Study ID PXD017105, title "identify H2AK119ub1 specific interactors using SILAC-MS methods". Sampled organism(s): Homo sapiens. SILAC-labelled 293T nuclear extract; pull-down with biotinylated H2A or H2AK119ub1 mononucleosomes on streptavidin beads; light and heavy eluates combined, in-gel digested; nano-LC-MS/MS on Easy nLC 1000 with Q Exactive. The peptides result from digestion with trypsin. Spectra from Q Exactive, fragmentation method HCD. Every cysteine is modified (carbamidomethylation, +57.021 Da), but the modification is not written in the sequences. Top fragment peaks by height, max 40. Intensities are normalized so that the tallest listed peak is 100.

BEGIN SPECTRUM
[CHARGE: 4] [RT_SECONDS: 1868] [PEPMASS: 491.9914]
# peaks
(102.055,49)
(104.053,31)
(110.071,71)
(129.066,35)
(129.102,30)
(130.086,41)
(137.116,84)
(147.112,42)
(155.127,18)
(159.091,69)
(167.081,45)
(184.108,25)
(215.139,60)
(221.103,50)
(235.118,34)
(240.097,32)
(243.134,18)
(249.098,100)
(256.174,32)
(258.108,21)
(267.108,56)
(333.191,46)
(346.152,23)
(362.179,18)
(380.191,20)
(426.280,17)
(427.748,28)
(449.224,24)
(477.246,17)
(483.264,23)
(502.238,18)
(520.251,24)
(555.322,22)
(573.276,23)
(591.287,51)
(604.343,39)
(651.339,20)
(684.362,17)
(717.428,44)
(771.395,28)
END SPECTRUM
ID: unknown